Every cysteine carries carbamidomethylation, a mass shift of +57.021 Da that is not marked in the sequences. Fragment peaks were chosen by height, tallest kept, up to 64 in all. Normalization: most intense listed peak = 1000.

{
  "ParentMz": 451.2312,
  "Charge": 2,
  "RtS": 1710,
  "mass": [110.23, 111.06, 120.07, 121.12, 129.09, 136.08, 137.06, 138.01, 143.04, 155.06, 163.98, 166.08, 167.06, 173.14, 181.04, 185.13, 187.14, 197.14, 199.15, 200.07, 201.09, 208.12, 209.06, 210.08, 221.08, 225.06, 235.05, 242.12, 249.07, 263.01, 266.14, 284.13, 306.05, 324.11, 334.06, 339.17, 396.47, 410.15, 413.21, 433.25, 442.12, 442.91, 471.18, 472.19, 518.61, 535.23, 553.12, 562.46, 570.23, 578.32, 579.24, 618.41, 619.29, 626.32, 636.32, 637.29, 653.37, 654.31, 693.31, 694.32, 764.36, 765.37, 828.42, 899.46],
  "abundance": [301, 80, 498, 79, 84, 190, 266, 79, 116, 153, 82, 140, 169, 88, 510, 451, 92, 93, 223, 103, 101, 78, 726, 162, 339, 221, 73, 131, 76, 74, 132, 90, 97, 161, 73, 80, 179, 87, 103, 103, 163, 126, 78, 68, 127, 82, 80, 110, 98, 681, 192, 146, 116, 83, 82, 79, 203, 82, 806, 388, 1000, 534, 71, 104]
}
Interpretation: HADFFVR(+10.01)
Assignment confidence: firm
Lower-ranked matches: none found
Protein match: 26S proteasome regulatory subunit RPN7 (RPN7, Q06103); Position in protein: 325-331; Protein's organism: Saccharomyces cerevisiae
Fragment assignments:
764.36 y6
693.31 y5
209.06 b2
578.32 y4
765.37 y6+i
181.04 a2
120.07 immonium F
185.13 y1
694.32 y5+i
579.24 y4+i
167.06 y1-H2O
442.12 parent-H2O(2+)
324.11 b3
266.14 y2-H2O
413.21 y3-H2O
306.05 b3-H2O
284.13 y2
471.18 b4

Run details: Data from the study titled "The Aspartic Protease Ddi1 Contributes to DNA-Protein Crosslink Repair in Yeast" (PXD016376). The sample analysed here came from Saccharomyces cerevisiae. The sample: material: chromatin fraction. Protease for the digest: trypsin. Instrument and fragmentation method: Orbitrap Fusion, HCD. Low-resolution MS/MS; allow 0.5 m/z on fragment masses.